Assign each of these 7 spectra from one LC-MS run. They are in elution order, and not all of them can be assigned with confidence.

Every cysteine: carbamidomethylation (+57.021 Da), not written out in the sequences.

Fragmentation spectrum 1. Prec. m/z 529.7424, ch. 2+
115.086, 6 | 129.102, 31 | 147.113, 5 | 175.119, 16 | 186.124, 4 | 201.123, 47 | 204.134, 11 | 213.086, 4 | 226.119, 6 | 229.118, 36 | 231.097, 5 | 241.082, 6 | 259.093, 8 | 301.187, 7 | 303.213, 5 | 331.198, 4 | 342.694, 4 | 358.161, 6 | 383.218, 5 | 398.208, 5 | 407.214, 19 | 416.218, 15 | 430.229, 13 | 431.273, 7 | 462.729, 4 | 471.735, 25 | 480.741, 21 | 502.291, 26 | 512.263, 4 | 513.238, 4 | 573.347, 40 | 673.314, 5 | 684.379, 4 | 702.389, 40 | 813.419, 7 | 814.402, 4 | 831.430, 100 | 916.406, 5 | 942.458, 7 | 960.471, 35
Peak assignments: 115.09 -> a2 | 129.10 -> y1-H2O | 147.11 -> y1 | 186.12 -> y2-H2O | 204.13 -> y2 | 430.23 -> y4 | 673.31 -> y6 | 916.41 -> y8
Putative IDs:
  AANENEPEGK	fairly high
Bond coverage: 5 of 9
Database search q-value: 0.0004

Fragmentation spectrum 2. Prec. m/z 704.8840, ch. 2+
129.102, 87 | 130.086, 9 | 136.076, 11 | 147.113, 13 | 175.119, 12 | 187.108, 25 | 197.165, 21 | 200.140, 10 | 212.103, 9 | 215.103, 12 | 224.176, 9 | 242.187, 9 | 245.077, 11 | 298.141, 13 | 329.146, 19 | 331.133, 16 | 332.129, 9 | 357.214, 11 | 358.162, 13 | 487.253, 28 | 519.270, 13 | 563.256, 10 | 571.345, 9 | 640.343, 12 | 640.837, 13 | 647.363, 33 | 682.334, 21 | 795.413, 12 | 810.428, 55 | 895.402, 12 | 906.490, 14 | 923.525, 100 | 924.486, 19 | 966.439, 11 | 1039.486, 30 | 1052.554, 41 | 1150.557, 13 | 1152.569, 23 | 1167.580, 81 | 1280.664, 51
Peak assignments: 129.10 -> y1-H2O | 130.09 -> y1-NH3 | 136.08 -> immonium Y | 147.11 -> y1 | 224.18 -> b2-H2O | 242.19 -> b2 | 245.08 -> internal DE | 357.21 -> b3 | 358.16 -> internal LDE | 640.84 -> y10^2+ | 647.36 -> y5 | 810.43 -> y6 | 906.49 -> y7-NH3 | 1052.55 -> y8 | 1150.56 -> y9-NH3 | 1167.58 -> y9 | 1280.66 -> y10
Putative IDs:
  KLDELYGTWRK	high
Bond coverage: 6 of 10
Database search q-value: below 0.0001

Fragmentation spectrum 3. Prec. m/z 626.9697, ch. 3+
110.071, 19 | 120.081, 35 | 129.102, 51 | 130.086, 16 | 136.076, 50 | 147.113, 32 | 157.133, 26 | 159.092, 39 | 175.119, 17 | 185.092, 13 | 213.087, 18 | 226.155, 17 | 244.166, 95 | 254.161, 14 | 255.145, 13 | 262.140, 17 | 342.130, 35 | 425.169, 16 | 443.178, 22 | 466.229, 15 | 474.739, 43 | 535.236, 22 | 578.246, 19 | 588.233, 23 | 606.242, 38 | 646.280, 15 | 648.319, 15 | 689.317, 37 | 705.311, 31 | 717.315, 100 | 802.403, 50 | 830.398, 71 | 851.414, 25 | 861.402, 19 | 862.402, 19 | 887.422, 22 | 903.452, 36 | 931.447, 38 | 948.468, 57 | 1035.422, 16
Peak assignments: 129.10 -> y1-H2O | 130.09 -> y1-NH3 | 147.11 -> y1 | 157.13 -> a2 | 159.09 -> immonium W | 262.14 -> y2 | 535.24 -> y5 | 648.32 -> y6
Putative IDs:
  ALWCSEDKQILSADDK	fairly high
Bond coverage: 4 of 15
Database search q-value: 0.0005

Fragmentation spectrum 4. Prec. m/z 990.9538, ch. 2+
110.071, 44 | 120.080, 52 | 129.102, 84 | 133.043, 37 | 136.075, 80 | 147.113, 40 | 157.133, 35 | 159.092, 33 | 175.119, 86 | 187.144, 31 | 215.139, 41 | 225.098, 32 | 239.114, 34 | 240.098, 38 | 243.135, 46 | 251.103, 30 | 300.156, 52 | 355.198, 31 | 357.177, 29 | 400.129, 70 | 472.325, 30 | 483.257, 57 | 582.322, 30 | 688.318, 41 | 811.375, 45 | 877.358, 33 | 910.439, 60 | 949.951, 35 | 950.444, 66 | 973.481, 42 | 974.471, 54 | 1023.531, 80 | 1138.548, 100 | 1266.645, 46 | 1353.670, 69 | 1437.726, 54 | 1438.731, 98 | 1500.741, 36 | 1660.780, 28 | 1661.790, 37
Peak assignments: 120.08 -> immonium F | 133.04 -> immonium C(cam) | 136.08 -> immonium Y | 175.12 -> y1 | 239.11 -> b2-H2O | 240.10 -> b2-NH3 | 400.13 -> b3-NH3 | 811.38 -> y6-CH4SO | 877.36 -> b7-NH3 | 910.44 -> y7-CH4SO | 1023.53 -> y8-CH4SO | 1138.55 -> y9-CH4SO | 1266.65 -> y10-CH4SO | 1500.74 -> y12-CH4SO | 1660.78 -> y13-CH4SO | 1661.79 -> y13-CH4SO iso1
Putative IDs:
  QQCFSKDIVENYFM[Oxidation]R	low

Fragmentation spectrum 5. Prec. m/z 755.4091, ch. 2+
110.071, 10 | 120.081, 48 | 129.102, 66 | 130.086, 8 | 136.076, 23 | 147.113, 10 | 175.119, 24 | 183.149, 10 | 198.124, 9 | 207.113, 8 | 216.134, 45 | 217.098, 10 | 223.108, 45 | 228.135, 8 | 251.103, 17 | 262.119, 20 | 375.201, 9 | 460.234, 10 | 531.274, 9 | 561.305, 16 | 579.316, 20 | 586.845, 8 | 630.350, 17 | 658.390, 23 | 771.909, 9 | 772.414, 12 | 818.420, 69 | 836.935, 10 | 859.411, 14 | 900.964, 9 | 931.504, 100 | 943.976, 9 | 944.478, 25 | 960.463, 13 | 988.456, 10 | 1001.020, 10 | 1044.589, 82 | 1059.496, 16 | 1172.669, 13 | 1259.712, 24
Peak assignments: 136.08 -> immonium Y | 175.12 -> y1 | 198.12 -> internal SK-H2O | 216.13 -> internal SK | 223.11 -> a2 | 251.10 -> b2 | 375.20 -> y3 | 561.31 -> b5-H2O | 579.32 -> b5 | 586.85 -> y10^2+ | 658.39 -> y6 | 818.42 -> y7 | 931.50 -> y8 | 1044.59 -> y9 | 1259.71 -> y11
Putative IDs:
  SYSKLLCGLLAER	high
Bond coverage: 8 of 12
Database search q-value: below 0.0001

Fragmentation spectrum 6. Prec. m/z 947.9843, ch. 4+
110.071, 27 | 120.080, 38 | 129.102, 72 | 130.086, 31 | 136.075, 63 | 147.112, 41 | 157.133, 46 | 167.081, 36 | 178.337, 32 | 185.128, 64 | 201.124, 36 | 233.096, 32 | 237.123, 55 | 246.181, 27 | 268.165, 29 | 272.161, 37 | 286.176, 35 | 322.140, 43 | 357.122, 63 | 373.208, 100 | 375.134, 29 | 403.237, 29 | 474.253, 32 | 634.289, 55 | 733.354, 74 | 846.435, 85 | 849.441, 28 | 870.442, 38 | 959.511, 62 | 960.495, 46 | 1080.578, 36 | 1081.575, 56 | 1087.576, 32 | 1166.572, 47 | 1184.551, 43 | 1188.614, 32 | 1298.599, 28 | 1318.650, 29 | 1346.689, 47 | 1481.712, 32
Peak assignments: 110.07 -> immonium H | 129.10 -> y1-H2O | 130.09 -> y1-NH3 | 136.08 -> immonium Y | 147.11 -> y1 | 157.13 -> a2 | 185.13 -> b2 | 201.12 -> internal TV | 268.17 -> b3-H2O | 272.16 -> internal GIT | 286.18 -> b3 | 322.14 -> internal TYG | 373.21 -> y3 | 474.25 -> y4 | 634.29 -> y5 | 733.35 -> y6 | 846.44 -> y7 | 959.51 -> y8 | 1087.58 -> y9 | 1188.61 -> y10 | 1346.69 -> y12
Putative IDs:
  LATYGITVAELTGDHQLCKEEISATQIIVCTPEK	fairly high
Bond coverage: 12 of 33
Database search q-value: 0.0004

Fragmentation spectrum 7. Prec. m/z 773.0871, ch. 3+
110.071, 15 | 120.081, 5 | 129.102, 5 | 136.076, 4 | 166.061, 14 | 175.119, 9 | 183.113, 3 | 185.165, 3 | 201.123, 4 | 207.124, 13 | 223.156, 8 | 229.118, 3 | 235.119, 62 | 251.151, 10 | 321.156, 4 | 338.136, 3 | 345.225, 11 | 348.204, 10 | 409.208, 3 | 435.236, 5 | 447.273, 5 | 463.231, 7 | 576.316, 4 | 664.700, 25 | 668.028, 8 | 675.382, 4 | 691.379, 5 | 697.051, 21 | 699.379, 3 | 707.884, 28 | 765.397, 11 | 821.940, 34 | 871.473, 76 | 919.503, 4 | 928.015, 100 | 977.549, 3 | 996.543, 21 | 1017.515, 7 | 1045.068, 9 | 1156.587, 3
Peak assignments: 110.07 -> immonium H | 175.12 -> y1 | 201.12 -> a2 | 207.12 -> internal PH-CO | 223.16 -> internal HL-CO | 229.12 -> b2 | 235.12 -> internal PH | 251.15 -> internal HL | 345.23 -> y3 | 348.20 -> internal PHL | 435.24 -> a4 | 447.27 -> internal PHLV | 463.23 -> b4 | 576.32 -> b5 | 664.70 -> y17^3+ | 675.38 -> b6 | 697.05 -> y18^3+ | 707.88 -> y12^2+ | 765.40 -> y13^2+ | 821.94 -> y14^2+ | 871.47 -> y15^2+ | 919.50 -> y16-NH3^2+ | 928.02 -> y16^2+ | 996.54 -> y17^2+ | 1017.52 -> y9 | 1045.07 -> y18^2+ | 1156.59 -> y10-NH3
Putative IDs:
  LDPHLVLDQLRCNGVLEGIR	high
Bond coverage: 10 of 19
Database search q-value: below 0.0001

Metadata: The sample under study is from Homo sapiens. The study asks which human proteins physically associate with Amuc_2172, a GCN5-related acetyltransferase from Akkermansia muciniphila that acts as a histone lactylation transferase. HEK293T cells expressing Flag-tagged Amuc_2172 or a control vector were subjected to anti-Flag immunoprecipitation, and the co-purified proteins were identified by LC-MS/MS. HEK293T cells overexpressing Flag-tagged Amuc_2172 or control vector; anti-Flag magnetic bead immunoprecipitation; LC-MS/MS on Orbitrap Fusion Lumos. Conditions of this sample: strain: HEK293T; material: cells; genotype: overexpression of Flag-tagged Amuc_2172; treatment: bait: Flag-Amuc_2172; extract: anti-Flag immunoprecipitation. Cleaved with trypsin. MS instrument: Orbitrap Fusion Lumos | fragmentation: HCD.